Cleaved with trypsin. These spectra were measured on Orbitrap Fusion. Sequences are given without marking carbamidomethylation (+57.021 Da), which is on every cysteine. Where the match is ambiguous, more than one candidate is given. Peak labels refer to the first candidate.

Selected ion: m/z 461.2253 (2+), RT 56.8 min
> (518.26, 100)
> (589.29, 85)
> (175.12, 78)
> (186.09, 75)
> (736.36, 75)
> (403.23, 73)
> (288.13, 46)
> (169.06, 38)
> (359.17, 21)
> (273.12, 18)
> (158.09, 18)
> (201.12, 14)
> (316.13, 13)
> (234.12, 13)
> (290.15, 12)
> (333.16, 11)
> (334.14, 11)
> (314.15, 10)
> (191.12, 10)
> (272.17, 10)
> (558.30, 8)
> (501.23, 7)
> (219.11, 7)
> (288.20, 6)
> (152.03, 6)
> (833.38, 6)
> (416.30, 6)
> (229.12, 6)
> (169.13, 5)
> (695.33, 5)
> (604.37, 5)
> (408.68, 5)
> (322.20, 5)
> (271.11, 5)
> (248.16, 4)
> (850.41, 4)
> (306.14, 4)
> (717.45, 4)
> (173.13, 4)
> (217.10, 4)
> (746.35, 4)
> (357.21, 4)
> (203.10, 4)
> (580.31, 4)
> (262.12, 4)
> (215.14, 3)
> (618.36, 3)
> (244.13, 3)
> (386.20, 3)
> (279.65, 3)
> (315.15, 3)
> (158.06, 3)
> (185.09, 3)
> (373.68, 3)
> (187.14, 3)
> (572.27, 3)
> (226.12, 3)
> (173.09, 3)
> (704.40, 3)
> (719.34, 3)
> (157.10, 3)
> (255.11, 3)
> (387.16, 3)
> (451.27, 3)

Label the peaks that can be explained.
175.12 (y(1) +R) | 290.15 (y(2) +D) | 403.23 (y(3) +I) | 518.26 (y(4) +D) | 589.29 (y(5) +A) | 736.36 (y(6) +F) | 850.41 (y(7) +N) | 186.09 (b(2) +AN) | 333.16 (b(3) +F) | 273.12 (y(2)-NH3) | 386.20 (y(3)-NH3) | 501.23 (y(4)-NH3) | 572.27 (y(5)-NH3) | 719.34 (y(6)-NH3) | 833.38 (y(7)-NH3) | 169.06 (b(2)-NH3) | 316.13 (b(3)-NH3) | 387.16 (b(4)-NH3) | 158.09 (a(2)) | 191.12 (internal FA-CO) | 201.12 (internal DI-CO) | 219.11 (internal FA) | 229.12 (internal DI) | 234.12 (internal NF-CO) | 262.12 (internal NF) | 334.14 (internal FAD)

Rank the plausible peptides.
ANFADIDR
Confidence in the match: 0.99

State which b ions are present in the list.
b2 and b3.

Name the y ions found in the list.
y1, y2, y3, y4, y5, y6 and y7.

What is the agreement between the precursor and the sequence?
m/z (calc) = 461.2249; error = +0.9 ppm.

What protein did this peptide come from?
2-isopropylmalate synthase (leuA, Q5LWC0, Ruegeria pomeroyi), residues 81 to 88.